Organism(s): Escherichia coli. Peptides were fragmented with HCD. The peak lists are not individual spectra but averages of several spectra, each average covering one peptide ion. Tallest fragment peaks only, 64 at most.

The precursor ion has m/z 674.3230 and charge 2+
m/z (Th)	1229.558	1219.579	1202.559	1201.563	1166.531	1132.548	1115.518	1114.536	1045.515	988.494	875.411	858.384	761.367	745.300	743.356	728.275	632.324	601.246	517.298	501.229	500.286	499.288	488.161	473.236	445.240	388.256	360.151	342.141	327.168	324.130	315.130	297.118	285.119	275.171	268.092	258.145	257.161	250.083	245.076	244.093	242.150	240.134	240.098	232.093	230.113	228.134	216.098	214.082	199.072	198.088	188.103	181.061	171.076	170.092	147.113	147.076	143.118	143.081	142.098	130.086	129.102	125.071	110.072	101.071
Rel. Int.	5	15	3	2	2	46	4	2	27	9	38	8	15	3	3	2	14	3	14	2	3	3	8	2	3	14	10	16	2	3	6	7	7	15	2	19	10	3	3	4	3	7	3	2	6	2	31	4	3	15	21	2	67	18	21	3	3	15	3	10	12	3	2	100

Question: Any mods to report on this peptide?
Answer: Yes. Mods: carbamidomethylation on the N-terminus.

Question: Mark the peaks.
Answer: 147.113 is y1 | 275.171 is y2 | 388.256 is y3 | 517.298 is y4 | 632.324 is y5 | 761.367 is y6 | 875.411 is y7 | 988.494 is y8 | 1045.515 is y9 | 1132.548 is y10 | 1219.579 is y11 | 216.098 is b2 | 360.151 is b4 | 473.236 is b5 | 129.102 is y1-H2O | 130.086 is y1-NH3 | 257.161 is y2-H2O | 258.145 is y2-NH3 | 499.288 is y4-H2O | 743.356 is y6-H2O | 858.384 is y7-NH3 | 1114.536 is y10-H2O | 1115.518 is y10-NH3 | 1202.559 is y11-NH3 | 198.088 is b2-H2O | 285.119 is b3-H2O | 342.141 is b4-H2O | 101.071 is a1 | 188.103 is a2 | 445.240 is a5 | 214.082 is internal SSG-H2O | 228.134 is internal LN | 232.093 is internal SSG | 242.150 is internal IQ | 244.093 is internal NE | 245.076 is internal ED | 488.161 is internal NEDE

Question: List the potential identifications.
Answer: {"[Carbamidomethyl]-ASSGLNEDEIQK": "99%"}

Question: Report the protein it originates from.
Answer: Chaperone protein DnaK (dnaK, P0A6Y8), residues 503 to 514.

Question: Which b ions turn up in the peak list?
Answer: b2, b4 and b5.

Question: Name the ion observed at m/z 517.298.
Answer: Ion y4 is the peak at m/z 517.298: the last 4 residues (EIQK), charge 1+.

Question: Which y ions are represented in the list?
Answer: y1, y2, y3, y4, y5, y6, y7, y8, y9, y10 and y11.